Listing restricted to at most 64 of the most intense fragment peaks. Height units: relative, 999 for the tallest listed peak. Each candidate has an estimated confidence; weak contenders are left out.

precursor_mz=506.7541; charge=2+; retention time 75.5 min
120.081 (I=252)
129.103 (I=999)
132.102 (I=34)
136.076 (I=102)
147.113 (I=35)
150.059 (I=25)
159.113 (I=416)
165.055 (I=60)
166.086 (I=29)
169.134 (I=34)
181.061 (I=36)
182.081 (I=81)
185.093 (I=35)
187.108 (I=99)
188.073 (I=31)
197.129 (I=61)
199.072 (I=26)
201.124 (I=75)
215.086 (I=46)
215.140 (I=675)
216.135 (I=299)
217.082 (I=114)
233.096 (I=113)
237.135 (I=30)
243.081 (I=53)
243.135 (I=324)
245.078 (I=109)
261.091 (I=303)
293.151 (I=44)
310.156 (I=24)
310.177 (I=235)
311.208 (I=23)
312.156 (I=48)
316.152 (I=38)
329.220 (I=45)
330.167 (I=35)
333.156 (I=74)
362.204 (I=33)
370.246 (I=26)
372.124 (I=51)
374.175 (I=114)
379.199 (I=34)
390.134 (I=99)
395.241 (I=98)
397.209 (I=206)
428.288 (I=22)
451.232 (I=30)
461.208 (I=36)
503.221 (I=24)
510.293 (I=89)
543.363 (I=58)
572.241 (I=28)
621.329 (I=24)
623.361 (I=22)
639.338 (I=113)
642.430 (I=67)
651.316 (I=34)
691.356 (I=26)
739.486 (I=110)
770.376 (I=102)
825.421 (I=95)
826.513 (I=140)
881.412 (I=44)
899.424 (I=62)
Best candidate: IEMELSKY
Confidence: 0.99
Elemental formula: C45H73N9O15S
Precursor error: -1.0 ppm
Protein: T-complex protein 1 subunit eta (CCT7, Q99832)
Taxon: Homo sapiens
Neutral mass: 1011.494 Da
Order not shown by the fragments: none
Peak assignments: 182.081 -> y1; 310.177 -> y2; 397.209 -> y3; 510.293 -> y4; 639.338 -> y5; 770.376 -> y6; 899.424 -> y7; 243.135 -> b2; 374.175 -> b3; 503.221 -> b4; 293.151 -> y2-NH3; 379.199 -> y3-H2O; 621.329 -> y5-H2O; 881.412 -> y7-H2O; 215.140 -> a2; 311.208 -> internal LSK-H2O; 312.156 -> internal ELS-H2O; 329.220 -> internal LSK; 330.167 -> internal ELS; 372.124 -> internal EME-H2O; 390.134 -> internal EME; 461.208 -> internal MELS; 136.076 -> Y immonium

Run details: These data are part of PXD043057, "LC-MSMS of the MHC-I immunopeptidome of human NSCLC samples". Origin (species): Homo sapiens. Experimental condition: material: lung tumor tissue; clinical group: non-small cell lung carcinoma; extract: MHC class I immunoprecipitation (W6/32), eluted peptides. The peptides under study were measured in the absence of a protease digestion step. Measured on orbitrap.